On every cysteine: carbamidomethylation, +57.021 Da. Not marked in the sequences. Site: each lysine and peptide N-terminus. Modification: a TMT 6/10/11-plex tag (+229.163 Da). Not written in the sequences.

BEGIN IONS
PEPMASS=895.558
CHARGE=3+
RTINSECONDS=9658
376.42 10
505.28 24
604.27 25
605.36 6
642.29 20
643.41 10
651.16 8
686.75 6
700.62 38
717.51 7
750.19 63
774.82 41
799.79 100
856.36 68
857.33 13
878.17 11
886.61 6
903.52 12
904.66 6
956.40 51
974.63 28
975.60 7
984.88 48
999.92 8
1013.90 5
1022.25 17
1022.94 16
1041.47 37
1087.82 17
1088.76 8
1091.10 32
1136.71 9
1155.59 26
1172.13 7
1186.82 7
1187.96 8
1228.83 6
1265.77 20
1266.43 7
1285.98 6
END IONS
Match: LAIDKPFGVVVLAEGLVEK (prob. 0.99)
Molecular formula: C118[13C]12H217N24[15N]3O32
Monoisotopic mass: 2683.6497 Da
Matched intensity: 87%
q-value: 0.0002
Taxon: Paratrimastix pyriformis
Observed mass: 2683.652 Da
Stretches of unproven order: A2-D4, P6-G8
Fragment annotation: 376.42 [y1], 505.28 [y2], 604.27 [y3], 605.36 [y3 isotope], 642.29 [b4], 651.16 [b8^2], 700.62 [b9^2], 717.51 [y4], 750.19 [b10^2], 774.82 [y5], 799.79 [b11^2], 856.36 [b12^2], 886.61 [y6-NH3], 903.52 [y6], 904.66 [y6 isotope], 956.40 [b14^2], 974.63 [y7], 975.60 [y7 isotope], 984.88 [b15^2], 999.92 [b5], 1022.25 [y15^2], 1041.47 [b16^2], 1087.82 [y8], 1088.76 [y8 isotope], 1091.10 [b17^2], 1155.59 [b18^2], 1172.13 [y18^2], 1186.82 [y9], 1285.98 [y10]

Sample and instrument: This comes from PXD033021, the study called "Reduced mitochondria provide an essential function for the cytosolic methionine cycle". Species of origin: Paratrimastix pyriformis. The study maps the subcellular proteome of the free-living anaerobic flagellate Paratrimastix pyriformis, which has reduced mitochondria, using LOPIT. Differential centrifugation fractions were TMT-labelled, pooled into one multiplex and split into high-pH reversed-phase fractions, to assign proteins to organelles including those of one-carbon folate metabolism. Experimental condition: material: cells; tmt channels: differential centrifugation subcellular fractions (LOPIT). The protein sample was treated with trypsin for digestion. Acquired on Orbitrap Fusion with CID. Fragment m/z values are accurate only to about 0.5.